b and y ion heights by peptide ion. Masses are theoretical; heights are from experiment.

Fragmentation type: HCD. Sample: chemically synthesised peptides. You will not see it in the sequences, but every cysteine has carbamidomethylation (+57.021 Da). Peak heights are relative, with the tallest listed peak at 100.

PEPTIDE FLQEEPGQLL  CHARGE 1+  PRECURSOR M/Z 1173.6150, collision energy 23
389.218 <1> b_3; 518.261 <2> b_4; 527.319 <100> y_5; 647.304 <12> b_5; 656.361 <9> y_6; 744.356 <2> b_6
785.404 <3> y_7; 801.378 <3> b_7; 913.463 <5> y_8; 929.436 <23> b_8; 1042.520 <33> b_9

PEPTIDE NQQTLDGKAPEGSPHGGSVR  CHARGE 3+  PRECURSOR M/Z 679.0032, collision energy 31
175.119 <13> y_1; 243.109 <58> b_2; 306.664 <14> y_6²⁺; 355.191 <33> y_7²⁺; 371.167 <28> b_3; 398.707 <3> y_8²⁺
427.217 <14> y_9²⁺; 472.215 <10> b_4; 475.262 <32> y_5; 491.739 <3> y_10²⁺; 540.265 <68> y_11²⁺; 575.784 <43> y_12²⁺
612.321 <17> y_6; 639.831 <3> y_13²⁺; 668.342 <54> y_14²⁺; 700.326 <5> b_6; 709.374 <51> y_7; 725.855 <27> y_15²⁺
782.397 <31> y_16²⁺; 832.921 <45> y_17²⁺; 853.427 <29> y_9; 885.442 <3> b_8; 896.950 <27> y_18²⁺; 956.480 <8> b_9
982.470 <10> y_10; 1079.523 <100> y_11; 1150.560 <28> y_12; 1182.575 <4> b_11; 1326.628 <5> b_13; 1335.676 <4> y_14

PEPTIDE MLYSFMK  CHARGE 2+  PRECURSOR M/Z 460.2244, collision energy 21
147.113 <4> y_1; 245.132 <34> b_2; 278.153 <3> y_2; 338.162 <2> y_5²⁺; 394.704 <1> y_6²⁺; 408.195 <2> b_3
425.222 <3> y_3; 512.254 <11> y_4; 675.317 <100> y_5; 788.401 <37> y_6

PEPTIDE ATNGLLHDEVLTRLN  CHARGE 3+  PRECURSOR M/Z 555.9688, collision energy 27
133.061 <23> y_1; 173.092 <55> b_2; 246.145 <6> y_2; 308.692 <10> y_5²⁺; 402.246 <3> y_3; 503.294 <32> y_4
548.791 <39> y_9²⁺; 605.333 <39> y_10²⁺; 616.378 <39> y_5; 661.875 <13> y_11²⁺; 690.386 <100> y_12²⁺; 715.446 <13> y_6
747.407 <42> y_13²⁺; 797.931 <6> y_14²⁺; 844.489 <13> y_7; 959.516 <19> y_8; 1096.575 <13> y_9

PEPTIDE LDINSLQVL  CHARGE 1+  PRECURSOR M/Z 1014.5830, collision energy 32
132.102 <16> y_1; 229.118 <39> b_2; 231.170 <5> y_2; 342.202 <40> b_3; 359.229 <13> y_3; 456.245 <44> b_4
472.313 <2> y_4; 543.277 <100> b_5; 656.361 <43> b_6; 673.388 <9> y_6; 784.420 <26> b_7; 883.488 <13> b_8

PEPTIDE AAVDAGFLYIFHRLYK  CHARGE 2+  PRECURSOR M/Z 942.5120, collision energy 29
143.081 <20> b_2; 147.113 <12> y_1; 242.150 <11> b_3; 310.176 <10> y_2; 357.177 <27> b_4; 428.214 <12> b_5
485.235 <13> b_6; 579.361 <32> y_4; 632.304 <20> b_7; 700.398 <15> y_10²⁺; 716.420 <31> y_5; 728.909 <16> y_11²⁺
731.385 <18> b_13²⁺; 745.388 <20> b_8; 764.427 <73> y_12²⁺; 787.928 <29> b_14²⁺; 821.941 <27> y_13²⁺; 863.489 <70> y_6
869.459 <30> b_15²⁺; 871.475 <24> y_14²⁺; 906.993 <14> y_15²⁺; 908.451 <20> b_9; 976.573 <65> y_7; 1139.636 <100> y_8
1168.604 <8> b_11; 1252.720 <55> y_9; 1399.788 <25> y_10; 1456.810 <50> y_11; 1527.847 <19> y_12; 1574.848 <14> b_14
1642.874 <16> y_13

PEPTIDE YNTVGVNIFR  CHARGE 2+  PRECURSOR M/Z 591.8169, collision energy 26
175.119 <3> y_1; 278.114 <38> b_2; 322.187 <5> y_2; 379.161 <20> b_3; 402.740 <2> y_7²⁺; 435.271 <3> y_3
453.264 <1> y_8²⁺; 478.230 <2> b_4; 549.314 <16> y_4; 648.383 <10> y_5; 705.404 <100> y_6; 804.473 <35> y_7
905.520 <51> y_8; 1019.563 <7> y_9